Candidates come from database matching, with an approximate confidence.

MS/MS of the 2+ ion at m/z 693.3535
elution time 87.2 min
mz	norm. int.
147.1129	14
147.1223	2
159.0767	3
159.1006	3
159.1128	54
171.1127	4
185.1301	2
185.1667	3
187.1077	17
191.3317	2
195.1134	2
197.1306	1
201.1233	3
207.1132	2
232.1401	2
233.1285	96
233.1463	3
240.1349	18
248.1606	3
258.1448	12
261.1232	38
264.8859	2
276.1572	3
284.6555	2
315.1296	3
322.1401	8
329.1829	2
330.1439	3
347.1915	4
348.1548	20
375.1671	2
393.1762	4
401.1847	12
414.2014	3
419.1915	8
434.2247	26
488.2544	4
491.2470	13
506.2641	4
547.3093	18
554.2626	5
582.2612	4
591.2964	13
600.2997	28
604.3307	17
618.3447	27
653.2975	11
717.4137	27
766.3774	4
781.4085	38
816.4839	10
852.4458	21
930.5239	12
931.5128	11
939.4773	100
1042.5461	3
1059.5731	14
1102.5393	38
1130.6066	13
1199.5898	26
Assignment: SVPYSAYALSAEK
ID confidence: 99%
Alternatives: none found
Chemical formula: C63H96N14O21
Calculated monoisotopic mass: 1384.6874 Da
Precursor mass error: +3.6 ppm
Explained intensity: 74%
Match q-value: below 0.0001
Marked peaks: y1 = 147.1129; int SA = 159.0767; a2 = 159.1128; int AL = 185.1301; b2 = 187.1077; int LS = 201.1233; int PY-CO = 233.1285; y2-H2O = 258.1448; int PY = 261.1232; y2 = 276.1572; int YSA = 322.1401; y3-H2O = 329.1829; int PYS-H2O = 330.1439; y3 = 347.1915; int PYS = 348.1548; int SAYA = 393.1762; int PYSA = 419.1915; y4 = 434.2247; y5 = 547.3093; y11-H2O 2+ = 591.2964; y11 2+ = 600.2997; y6 = 618.3447; y7 = 781.4085; y8 = 852.4458; y9 = 939.4773; y10 = 1102.5393; y11 = 1199.5898

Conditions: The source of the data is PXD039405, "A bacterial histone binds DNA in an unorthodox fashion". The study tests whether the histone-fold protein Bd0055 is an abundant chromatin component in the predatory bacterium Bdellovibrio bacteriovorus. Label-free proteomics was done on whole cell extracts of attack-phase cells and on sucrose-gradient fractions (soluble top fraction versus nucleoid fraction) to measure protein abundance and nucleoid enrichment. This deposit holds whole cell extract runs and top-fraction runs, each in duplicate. Sample conditions: organism: Bdellovibrio bacteriovorus; material: cells; extract: whole cell extract; method: Q Exactive, HCD, 120 min gradient. The digesting enzyme was trypsin. Frag. method: HCD.